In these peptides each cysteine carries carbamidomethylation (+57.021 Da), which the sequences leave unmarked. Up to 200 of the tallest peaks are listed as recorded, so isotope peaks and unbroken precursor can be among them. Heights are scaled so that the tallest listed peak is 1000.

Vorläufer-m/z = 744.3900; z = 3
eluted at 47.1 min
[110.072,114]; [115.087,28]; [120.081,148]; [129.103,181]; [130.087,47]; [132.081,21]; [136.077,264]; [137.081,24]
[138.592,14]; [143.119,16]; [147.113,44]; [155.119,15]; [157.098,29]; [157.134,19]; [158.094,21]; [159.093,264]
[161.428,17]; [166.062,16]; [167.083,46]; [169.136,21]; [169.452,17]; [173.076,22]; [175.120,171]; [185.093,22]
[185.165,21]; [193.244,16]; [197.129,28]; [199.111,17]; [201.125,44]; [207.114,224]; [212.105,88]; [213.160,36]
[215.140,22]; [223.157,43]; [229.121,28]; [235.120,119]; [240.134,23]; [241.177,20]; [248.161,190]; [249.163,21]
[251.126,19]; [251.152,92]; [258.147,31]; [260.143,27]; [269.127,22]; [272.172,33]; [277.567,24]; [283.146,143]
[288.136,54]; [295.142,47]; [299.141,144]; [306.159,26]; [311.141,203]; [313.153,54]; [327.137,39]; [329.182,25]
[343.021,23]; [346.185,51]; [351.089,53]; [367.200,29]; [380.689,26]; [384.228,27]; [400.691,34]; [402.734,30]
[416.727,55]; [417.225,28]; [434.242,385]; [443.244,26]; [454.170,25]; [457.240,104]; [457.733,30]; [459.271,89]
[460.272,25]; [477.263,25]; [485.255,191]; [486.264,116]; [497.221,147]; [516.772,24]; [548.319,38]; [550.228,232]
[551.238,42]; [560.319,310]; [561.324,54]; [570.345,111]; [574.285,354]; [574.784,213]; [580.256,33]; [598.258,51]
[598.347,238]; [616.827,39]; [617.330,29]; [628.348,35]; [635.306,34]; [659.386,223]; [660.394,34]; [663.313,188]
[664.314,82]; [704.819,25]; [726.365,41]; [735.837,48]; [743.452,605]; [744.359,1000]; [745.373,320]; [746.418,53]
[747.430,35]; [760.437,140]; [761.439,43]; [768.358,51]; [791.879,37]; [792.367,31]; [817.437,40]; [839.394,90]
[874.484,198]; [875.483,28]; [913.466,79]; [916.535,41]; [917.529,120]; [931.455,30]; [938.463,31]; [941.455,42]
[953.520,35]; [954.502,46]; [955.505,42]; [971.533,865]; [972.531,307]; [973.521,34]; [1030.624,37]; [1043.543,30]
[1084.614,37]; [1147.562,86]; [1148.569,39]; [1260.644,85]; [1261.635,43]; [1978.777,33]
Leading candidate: SFLHIPHAEDIPNTVTLGNR 90%
PTMs: none | Elemental formula: C99H155N29O30 | Mass error: -0.6 ppm | Intensity explained: 43% | Observed mass: 2230.148 Da | Order taken from the database: S1-H4, P6-H7, A8-E9, G18-N19
Peak annotations: {"110.072": "Imm-H", "120.081": "Imm-F", "158.094": "y1-NH3+", "175.120": "y1+", "207.114": "a2+", "295.142": "internal-PNT-H2O", "306.159": "internal-PHA", "313.153": "internal-PNT", "346.185": "y3+", "416.727": "b7++", "417.225": "b7++ M+1", "443.244": "b8-H2O++", "459.271": "y4+", "460.272": "y4+ M+1", "477.263": "y9-H2O++", "485.255": "b4+", "516.772": "b9++", "550.228": "internal-PHAED", "560.319": "y5+", "561.324": "y5+ M+1", "570.345": "a5+", "574.285": "b10++", "574.784": "b10++ M+1", "598.347": "b5+", "659.386": "y6+", "660.394": "y6+ M+1", "663.313": "internal-PHAEDI", "664.314": "internal-PHAEDI M+1", "760.437": "y7+", "761.439": "y7+ M+1", "874.484": "y8+", "875.483": "y8+ M+1", "953.520": "y9-H2O+", "954.502": "y9-NH3+", "955.505": "y9-NH3+ M+1", "971.533": "y9+", "972.531": "y9+ M+1", "1084.614": "y10+", "1147.562": "b10+", "1148.569": "b10+ M+1", "1260.644": "b11+"}

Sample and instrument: Sample organism: Homo sapiens. Fragmentation mode: HCD.